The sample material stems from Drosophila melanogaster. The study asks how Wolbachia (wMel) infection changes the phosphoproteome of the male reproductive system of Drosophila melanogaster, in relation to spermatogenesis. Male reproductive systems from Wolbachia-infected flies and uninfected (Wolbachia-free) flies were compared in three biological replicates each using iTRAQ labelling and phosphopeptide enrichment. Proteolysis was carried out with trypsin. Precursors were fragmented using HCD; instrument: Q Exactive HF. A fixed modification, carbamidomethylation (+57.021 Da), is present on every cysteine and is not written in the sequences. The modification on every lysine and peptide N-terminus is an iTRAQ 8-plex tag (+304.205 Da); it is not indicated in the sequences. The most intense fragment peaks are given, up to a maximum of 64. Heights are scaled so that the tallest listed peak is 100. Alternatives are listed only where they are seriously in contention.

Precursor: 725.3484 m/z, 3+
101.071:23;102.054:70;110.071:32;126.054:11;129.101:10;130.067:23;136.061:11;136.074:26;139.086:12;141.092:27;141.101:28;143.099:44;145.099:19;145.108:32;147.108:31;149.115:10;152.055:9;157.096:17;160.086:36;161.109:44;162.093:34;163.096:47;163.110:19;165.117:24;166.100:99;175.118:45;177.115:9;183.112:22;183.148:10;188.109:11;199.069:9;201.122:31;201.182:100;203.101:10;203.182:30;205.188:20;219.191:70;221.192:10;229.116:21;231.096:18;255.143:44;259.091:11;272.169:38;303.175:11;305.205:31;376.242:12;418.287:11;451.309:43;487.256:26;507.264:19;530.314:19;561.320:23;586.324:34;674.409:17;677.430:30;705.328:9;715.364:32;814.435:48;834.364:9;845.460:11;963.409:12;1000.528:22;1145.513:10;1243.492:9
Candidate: SDS[Phospho]EEELSVVEVSQPR
Confidence in the match: moderate
Also possible: S[Phospho]DSEEELSVVEVSQPR (very weak)
Fragment assignments (top candidate): 175.118 [y1] | 272.169 [y2] | 487.256 [y4] | 586.324 [y5] | 715.364 [y6] | 814.435 [y7] | 1000.528 [y9] | 834.364 [y14(2+)] | 507.264 [b2] | 255.143 [y2-NH3] | 705.328 [b4-H3PO4] | 963.409 [b6-H3PO4] | 1243.492 [b8-H2O] | 101.071 [immonium Q] | 102.054 [immonium E]